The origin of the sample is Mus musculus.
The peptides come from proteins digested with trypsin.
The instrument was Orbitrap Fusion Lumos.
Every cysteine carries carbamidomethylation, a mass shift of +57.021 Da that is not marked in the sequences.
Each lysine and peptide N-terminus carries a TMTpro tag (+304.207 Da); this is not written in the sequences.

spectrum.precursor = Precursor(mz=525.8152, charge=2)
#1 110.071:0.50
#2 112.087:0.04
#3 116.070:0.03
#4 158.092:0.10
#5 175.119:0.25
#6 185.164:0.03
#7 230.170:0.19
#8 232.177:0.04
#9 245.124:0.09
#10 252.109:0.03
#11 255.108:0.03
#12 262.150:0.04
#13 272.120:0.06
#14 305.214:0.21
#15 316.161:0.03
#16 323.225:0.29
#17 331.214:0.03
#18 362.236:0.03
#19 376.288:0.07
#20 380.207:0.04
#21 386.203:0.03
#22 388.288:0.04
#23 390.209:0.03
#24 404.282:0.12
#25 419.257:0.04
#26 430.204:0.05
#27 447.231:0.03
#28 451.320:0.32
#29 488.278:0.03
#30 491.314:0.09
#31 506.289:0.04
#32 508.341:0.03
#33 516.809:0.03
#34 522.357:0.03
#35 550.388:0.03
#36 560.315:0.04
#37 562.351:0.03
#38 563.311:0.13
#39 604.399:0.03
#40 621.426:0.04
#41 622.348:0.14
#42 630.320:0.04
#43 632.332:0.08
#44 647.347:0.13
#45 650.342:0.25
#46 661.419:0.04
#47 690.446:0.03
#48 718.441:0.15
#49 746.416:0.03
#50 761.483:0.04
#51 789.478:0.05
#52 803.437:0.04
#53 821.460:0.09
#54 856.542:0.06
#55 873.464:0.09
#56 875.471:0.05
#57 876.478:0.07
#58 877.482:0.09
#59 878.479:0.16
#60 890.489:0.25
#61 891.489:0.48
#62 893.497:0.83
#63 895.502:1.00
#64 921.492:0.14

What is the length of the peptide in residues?
8 amino acid residues.

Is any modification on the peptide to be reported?
The answer is no.

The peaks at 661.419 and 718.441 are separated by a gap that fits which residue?
Between the peaks lies a gap of 57.022, matching glycine (G), for which the residue mass is 57.021.

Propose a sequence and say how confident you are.
* VSLGGASR (very high)

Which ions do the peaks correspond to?
112.087 → R-NH3 immonium
158.092 → y1-NH3
175.119 → y1
245.124 → y2-NH3
262.150 → y2
305.214 → cleaved tag
316.161 → y3-NH3
376.288 → a1
390.209 → y4
404.282 → b1
430.204 → y5-NH3
447.231 → y5
491.314 → b2
516.809 → prec-H2O 2+
560.315 → y6
604.399 → b3
630.320 → y7-NH3
647.347 → y7
661.419 → b4
690.446 → a5
718.441 → b5
761.483 → a6
789.478 → b6

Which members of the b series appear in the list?
b1, b2, b3, b4, b5 and b6.

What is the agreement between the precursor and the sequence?
That is an error of +0.4 ppm, since the calculated m/z is 525.8150.

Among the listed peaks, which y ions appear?
y1, y2, y4, y5, y6 and y7.